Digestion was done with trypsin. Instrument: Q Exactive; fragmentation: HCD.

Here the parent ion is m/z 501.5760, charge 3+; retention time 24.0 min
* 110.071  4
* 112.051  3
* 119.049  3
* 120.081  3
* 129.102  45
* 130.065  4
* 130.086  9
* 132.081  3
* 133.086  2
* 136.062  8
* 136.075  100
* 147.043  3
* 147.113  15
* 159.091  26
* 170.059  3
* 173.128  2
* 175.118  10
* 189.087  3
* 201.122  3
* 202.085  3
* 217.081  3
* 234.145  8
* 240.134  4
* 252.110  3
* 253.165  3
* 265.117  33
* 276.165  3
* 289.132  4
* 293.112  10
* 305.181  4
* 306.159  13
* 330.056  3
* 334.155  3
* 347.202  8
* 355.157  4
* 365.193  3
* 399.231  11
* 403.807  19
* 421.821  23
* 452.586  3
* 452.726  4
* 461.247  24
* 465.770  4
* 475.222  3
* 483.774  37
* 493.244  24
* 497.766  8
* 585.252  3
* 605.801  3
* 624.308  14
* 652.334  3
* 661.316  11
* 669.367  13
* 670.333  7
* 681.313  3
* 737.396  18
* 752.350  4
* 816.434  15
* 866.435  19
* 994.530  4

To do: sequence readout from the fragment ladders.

The precursor, m/z 501.5760 with charge state 3+, has neutral mass 1501.706 Da.

y series from the C-terminal end, starting value H2O + H+ (19.018):
y1 175.118: +156.100 = R
y2 276.165: +101.047 = T
y3 347.202: +71.037 = A
y4 461.247: +114.045 = N
y5 624.308: +163.061 = Y
y6 737.396: +113.088 = L/I
y7 866.435: +129.039 = E
y8 994.530: +128.095 = K
Step from the last y ion to MH+: 508.18 = residues left unassigned

Partial sequence: {508.18}KELYNATR. L = Leu or Ile.

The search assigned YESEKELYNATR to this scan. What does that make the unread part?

508.18 Da is YESE, whose residues add up to 508.181.
Its calculated mass is 1501.705 Da, and the precursor gives 1501.706.

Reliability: 0.99
Identified fragments:
m/z 175.118: y1
m/z 276.165: y2
m/z 347.202: y3
m/z 461.247: y4
m/z 624.308: y5
m/z 737.396: y6
m/z 866.435: y7
m/z 994.530: y8
m/z 497.766: y8++
m/z 605.801: y10++
m/z 670.333: y11++
m/z 293.112: b2
m/z 661.316: y11-H2O++
m/z 265.117: a2
m/z 189.087: int ES-CO
m/z 217.081: int ES
m/z 136.075: imm Y